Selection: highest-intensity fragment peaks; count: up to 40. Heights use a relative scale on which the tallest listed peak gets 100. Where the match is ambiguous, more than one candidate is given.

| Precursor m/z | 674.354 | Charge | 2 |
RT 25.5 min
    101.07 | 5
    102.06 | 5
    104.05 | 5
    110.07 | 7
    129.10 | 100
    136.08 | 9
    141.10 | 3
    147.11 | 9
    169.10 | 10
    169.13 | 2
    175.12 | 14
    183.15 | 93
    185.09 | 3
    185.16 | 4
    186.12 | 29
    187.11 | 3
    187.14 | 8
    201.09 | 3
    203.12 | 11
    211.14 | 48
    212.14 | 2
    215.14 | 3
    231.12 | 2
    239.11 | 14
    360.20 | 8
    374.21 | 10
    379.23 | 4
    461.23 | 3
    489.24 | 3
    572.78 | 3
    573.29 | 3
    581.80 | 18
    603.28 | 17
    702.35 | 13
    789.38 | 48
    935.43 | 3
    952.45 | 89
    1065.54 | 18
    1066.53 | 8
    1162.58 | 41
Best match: GKPIYSVNEANR - confident
Modified residues: none | Chemical formula: C58H94N18O19 | Monoisotopic mass: 1346.6943 Da | Backbone bonds with an ion: 9 of 11 | Protein match: fructose-bisphosphatase (PANT1444_LOCUS13272, A0A7S0EVS8) | Neutral mass: 1346.693 Da | Stretches of unproven order: G1-K2, A10-N11
Peak identities:
    101.07 | 5 "?"
    102.06 | 5 "imm. E"
    104.05 | 5 "?"
    110.07 | 7 "?"
    129.10 | 100 "?"
    136.08 | 9 "imm. Y"
    141.10 | 3 "?"
    147.11 | 9 "?"
    169.10 | 10 "b2-NH3"
    169.13 | 2 "?"
    175.12 | 14 "y1"
    183.15 | 93 "int(PI-CO)"
    185.09 | 3 "?"
    185.16 | 4 "?"
    186.12 | 29 "b2"
    187.11 | 3 "int(SV)"
    187.14 | 8 "?"
    201.09 | 3 "int(EA)"
    203.12 | 11 "?"
    211.14 | 48 "int(PI)"
    212.14 | 2 "?"
    215.14 | 3 "?"
    231.12 | 2 "?"
    239.11 | 14 "?"
    360.20 | 8 "y3"
    374.21 | 10 "int(PIY)"
    379.23 | 4 "b4-NH3"
    461.23 | 3 "?"
    489.24 | 3 "y4"
    572.78 | 3 "y10-H2O++"
    573.29 | 3 "y10-NH3++"
    581.80 | 18 "y10++"
    603.28 | 17 "y5"
    702.35 | 13 "y6"
    789.38 | 48 "y7"
    935.43 | 3 "y8-NH3"
    952.45 | 89 "y8"
    1065.54 | 18 "y9"
    1066.53 | 8 "?"
    1162.58 | 41 "y10"

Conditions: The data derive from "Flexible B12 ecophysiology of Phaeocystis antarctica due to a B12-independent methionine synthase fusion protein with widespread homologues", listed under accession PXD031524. Organism(s): Phaeocystis antarctica. enzyme=trypsin. The instrument was Q Exactive.